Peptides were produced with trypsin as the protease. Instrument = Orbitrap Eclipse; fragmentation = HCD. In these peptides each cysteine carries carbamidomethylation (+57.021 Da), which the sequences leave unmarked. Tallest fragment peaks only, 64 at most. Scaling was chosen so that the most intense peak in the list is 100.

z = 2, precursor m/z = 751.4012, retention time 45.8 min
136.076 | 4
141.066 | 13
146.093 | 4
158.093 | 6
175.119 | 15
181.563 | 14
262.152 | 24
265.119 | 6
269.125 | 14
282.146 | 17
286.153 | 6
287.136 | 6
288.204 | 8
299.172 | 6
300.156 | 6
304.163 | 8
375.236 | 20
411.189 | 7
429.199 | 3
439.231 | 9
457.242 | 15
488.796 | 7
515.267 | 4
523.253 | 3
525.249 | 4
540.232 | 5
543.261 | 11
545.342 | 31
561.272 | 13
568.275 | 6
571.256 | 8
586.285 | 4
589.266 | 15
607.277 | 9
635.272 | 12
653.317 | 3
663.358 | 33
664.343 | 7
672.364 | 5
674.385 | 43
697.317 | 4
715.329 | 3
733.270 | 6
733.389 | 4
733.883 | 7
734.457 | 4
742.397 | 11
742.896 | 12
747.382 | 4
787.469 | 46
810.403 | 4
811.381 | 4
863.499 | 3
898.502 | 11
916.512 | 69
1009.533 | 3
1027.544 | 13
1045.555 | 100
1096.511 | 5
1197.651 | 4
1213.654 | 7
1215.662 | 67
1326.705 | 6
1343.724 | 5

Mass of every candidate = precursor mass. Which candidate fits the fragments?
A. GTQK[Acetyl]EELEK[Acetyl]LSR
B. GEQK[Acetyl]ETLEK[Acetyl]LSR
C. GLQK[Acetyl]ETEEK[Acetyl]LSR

Select A (GTQK[Acetyl]EELEK[Acetyl]LSR). Matched b and y fragment ions: 16 for A, 8 for B and 7 for C.

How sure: strong, 90%
Ions assigned:
* 141.066 = b2-H2O+
* 158.093 = y1-NH3+
* 175.119 = y1+
* 262.152 = y2+
* 269.125 = b3-H2O+
* 282.146 = internal-K[Acetyl]E-H2O
* 287.136 = b3+
* 299.172 = internal-QK[Acetyl]
* 300.156 = internal-K[Acetyl]E
* 375.236 = y3+
* 411.189 = internal-K[Acetyl]EE-H2O
* 429.199 = internal-K[Acetyl]EE
* 439.231 = b4-H2O+
* 457.242 = b4+
* 545.342 = y4+
* 568.275 = b5-H2O+
* 586.285 = b5+
* 663.358 = y10-H2O++
* 664.343 = b11++
* 672.364 = y10++
* 674.385 = y5+
* 697.317 = b6-H2O+
* 715.329 = b6+
* 742.397 = p-H2O++
* 742.896 = p-H2O++ iso1
* 787.469 = y6+
* 810.403 = b7-H2O+
* 811.381 = b7-NH3+
* 898.502 = y7-H2O+
* 916.512 = y7+
* 1027.544 = y8-H2O+
* 1045.555 = y8+
* 1197.651 = y9-H2O+
* 1215.662 = y9+
* 1326.705 = y10-NH3+
* 1343.724 = y10+